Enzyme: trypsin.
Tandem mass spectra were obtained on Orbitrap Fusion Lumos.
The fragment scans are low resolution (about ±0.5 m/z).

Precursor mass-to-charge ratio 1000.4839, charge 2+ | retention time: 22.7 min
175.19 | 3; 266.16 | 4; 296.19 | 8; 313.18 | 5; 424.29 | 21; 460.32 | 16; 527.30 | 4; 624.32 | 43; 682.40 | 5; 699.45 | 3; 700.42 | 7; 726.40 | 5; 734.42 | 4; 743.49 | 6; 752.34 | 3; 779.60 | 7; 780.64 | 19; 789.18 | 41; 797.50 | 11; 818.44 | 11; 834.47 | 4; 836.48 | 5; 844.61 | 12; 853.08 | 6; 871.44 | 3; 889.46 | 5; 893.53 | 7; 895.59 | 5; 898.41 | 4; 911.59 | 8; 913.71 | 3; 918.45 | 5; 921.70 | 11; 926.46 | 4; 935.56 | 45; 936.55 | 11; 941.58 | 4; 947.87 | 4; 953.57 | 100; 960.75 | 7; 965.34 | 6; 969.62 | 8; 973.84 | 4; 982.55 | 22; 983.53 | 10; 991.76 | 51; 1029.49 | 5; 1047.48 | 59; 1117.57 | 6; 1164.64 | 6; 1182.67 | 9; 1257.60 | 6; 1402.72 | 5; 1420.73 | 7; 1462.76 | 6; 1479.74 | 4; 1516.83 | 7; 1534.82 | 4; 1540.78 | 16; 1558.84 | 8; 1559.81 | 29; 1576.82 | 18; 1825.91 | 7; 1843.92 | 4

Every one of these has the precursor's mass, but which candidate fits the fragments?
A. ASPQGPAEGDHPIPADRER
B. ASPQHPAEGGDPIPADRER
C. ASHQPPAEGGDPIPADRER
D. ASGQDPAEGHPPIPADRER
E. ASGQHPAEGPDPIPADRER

The peptide is ASHQPPAEGGDPIPADRER (C).

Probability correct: 0.99
Explained peaks:
  953.57 y8
  1047.48 b11
  991.76 precursor-H2O++
  935.56 y8-H2O
  789.18 y15++
  1559.81 y15-NH3
  424.29 b4
  1576.82 y15
  460.32 y3
  1540.78 b16
  921.70 y17++
  818.44 b8
  1182.67 y11
  1558.84 y15-H2O
  296.19 b3
  1825.91 b18
  853.08 y16++
  1257.60 b13
  1164.64 y11-H2O
  743.49 y6
  1462.76 y14-NH3
  1029.49 b11-H2O
  726.40 y6-NH3
  1479.74 y14
  175.19 y1